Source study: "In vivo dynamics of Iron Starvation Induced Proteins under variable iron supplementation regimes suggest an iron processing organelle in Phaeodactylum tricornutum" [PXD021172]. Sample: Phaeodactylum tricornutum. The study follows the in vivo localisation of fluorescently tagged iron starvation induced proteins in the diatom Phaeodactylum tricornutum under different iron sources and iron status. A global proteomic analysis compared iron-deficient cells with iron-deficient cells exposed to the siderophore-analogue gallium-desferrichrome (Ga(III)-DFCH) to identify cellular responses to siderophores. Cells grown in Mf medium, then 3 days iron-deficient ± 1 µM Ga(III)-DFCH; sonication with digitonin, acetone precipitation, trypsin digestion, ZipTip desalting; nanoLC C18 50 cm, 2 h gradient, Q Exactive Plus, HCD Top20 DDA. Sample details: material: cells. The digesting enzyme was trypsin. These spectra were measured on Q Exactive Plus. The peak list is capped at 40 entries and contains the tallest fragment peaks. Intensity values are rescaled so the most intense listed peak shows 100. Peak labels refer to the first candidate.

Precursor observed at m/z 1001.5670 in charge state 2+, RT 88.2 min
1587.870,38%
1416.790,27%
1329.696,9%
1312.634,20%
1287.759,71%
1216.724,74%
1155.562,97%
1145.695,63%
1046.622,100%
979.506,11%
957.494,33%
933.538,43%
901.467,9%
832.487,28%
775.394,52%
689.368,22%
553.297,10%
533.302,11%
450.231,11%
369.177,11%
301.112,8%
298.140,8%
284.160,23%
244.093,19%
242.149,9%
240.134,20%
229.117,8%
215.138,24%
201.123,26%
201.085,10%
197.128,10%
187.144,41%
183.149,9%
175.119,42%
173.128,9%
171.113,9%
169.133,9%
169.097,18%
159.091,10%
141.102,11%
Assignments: internal LG at 171.113, internal IS-CO at 173.128, y1+ at 175.119, a2+ at 187.144, b2-H2O+ at 197.128, internal EA at 201.085, internal IS at 201.123, b2+ at 215.138, internal AAV at 242.149, internal NE at 244.093, b3-H2O+ at 284.160, internal GNE at 301.112, y5+ at 533.302, y8+ at 832.487, y9+ at 933.538, y10+ at 1046.622, y11+ at 1145.695, y12+ at 1216.724, y13+ at 1287.759, y14+ at 1416.790, y16+ at 1587.870
Shortlist:
- TISLGNEAAVLTSVITAVSR | very strong, 99%
PTMs: none; Elemental formula: C86H152N24O30; Theoretical neutral mass: 2001.1106 Da; Mass error: +4.4 ppm; Backbone bonds with an ion: 11 of 19; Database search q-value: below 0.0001